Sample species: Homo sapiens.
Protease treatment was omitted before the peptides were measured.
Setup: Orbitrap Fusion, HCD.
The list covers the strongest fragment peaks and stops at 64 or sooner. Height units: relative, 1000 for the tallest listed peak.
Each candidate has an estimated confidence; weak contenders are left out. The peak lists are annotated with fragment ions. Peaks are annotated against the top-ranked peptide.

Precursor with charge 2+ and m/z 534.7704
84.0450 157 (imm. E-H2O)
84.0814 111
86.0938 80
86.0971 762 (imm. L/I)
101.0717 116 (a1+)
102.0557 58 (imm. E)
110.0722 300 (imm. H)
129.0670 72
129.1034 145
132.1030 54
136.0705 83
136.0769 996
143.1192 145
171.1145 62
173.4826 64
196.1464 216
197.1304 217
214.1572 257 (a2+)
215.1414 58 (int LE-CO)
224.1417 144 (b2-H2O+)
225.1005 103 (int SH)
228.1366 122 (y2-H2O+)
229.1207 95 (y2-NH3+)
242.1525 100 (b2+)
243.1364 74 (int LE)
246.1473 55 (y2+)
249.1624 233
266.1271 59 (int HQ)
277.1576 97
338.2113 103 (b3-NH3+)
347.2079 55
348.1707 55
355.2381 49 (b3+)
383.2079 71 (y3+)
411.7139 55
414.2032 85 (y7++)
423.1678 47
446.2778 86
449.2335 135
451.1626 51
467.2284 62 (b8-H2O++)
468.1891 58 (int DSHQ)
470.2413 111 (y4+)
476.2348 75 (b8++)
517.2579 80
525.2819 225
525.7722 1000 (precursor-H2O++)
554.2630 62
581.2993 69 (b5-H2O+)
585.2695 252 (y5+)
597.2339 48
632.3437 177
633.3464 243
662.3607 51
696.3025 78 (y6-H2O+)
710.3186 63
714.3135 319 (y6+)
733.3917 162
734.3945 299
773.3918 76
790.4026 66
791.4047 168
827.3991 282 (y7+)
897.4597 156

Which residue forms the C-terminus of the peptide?
Valine [V].

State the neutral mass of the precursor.
Subtract 1.00728 from the m/z and multiply the result by 2: 1067.526 Da.

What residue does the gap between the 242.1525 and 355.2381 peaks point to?
Gap: 113.0856 | Match: leucine or isoleucine (L/I) | Residue mass: 113.0841

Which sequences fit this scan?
{"QLLEDSHQV": "99%"}

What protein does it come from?
Zinc finger SWIM domain-containing protein 3 (ZSWIM3, Q96MP5), residues 534 to 542.

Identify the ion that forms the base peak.
m/z 525.7722: precursor-H2O++, the whole peptide after loss of water.

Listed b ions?
b2, b3 and b8.